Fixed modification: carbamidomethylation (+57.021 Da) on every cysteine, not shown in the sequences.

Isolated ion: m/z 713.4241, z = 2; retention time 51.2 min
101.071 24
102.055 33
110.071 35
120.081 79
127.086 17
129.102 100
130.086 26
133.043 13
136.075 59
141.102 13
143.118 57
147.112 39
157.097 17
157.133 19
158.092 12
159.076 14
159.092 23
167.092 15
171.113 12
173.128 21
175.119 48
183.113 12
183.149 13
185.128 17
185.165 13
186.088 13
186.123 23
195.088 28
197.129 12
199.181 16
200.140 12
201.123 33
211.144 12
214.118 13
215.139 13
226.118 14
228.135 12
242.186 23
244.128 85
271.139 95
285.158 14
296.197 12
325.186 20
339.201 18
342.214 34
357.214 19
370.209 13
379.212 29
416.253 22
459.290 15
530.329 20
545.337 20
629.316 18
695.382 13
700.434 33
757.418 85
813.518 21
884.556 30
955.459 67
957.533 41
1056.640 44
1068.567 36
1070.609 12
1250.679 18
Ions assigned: 129.10 (a(2)); 130.09 (y(1)-NH3); 147.11 (y(1)); 157.10 (b(2)); 226.12 (internal TAA-H2O); 244.13 (internal TAA); 271.14 (b(3)); 285.16 (internal VAN); 342.21 (a(4)); 357.21 (internal TAAI); 370.21 (b(4)); 459.29 (y(4)); 530.33 (y(5)); 700.43 (y(7)); 813.52 (y(8)); 884.56 (y(9)); 1056.64 (y(11))
Best match: VGNVTAAIAVANVVK, 0.99
Precursor mass error: -1.0 ppm
Protein's organism: Phaeodactylum tricornutum
Precursor neutral mass: 1424.834 Da
Order not fixed by the main ion series: V1-G2, T5-A6, A9-V10, N12-V14

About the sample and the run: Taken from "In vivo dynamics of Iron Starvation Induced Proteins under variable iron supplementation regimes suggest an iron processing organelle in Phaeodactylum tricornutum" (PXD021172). Sample origin: Phaeodactylum tricornutum. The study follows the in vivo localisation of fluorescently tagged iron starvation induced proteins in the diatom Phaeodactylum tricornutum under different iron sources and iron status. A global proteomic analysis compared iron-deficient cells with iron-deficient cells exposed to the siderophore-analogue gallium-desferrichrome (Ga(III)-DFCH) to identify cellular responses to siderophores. The sample: material: cells. Proteins were digested with trypsin. Instrument = Q Exactive Plus.